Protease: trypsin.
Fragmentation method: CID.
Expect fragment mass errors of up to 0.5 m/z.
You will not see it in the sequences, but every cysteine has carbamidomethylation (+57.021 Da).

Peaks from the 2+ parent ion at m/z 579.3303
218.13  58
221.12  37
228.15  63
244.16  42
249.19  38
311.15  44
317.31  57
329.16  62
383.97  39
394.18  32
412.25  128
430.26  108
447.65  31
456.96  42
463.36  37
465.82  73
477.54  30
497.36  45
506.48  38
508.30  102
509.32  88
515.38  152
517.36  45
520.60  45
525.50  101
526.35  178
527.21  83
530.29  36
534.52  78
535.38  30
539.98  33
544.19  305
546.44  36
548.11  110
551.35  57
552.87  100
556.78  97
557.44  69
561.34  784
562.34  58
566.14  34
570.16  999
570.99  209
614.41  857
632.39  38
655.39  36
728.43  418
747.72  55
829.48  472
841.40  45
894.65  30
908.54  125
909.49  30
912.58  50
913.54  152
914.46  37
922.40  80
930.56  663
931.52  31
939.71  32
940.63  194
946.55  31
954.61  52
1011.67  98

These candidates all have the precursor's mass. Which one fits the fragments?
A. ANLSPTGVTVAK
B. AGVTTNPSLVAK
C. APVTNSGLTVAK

Candidate B.

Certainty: 99%
Labelled peaks: 218.13 is y2 | 317.31 is y3 | 517.36 is y5 | 614.41 is y6 | 728.43 is y7 | 829.48 is y8 | 930.56 is y9 | 465.82 is y9^2 | 515.38 is y10^2 | 228.15 is b3 | 329.16 is b4 | 841.40 is b9 | 940.63 is b10 | 1011.67 is b11 | 913.54 is y9-NH3 | 311.15 is b4-H2O | 412.25 is b5-H2O | 526.35 is b6-H2O | 430.26 is b5 or y4 | 544.19 is b6 or y11^2 | 570.16 is p-H2O^2 | 527.21 is b6-H2O+i | 914.46 is y9-NH3+i | 931.52 is y9+i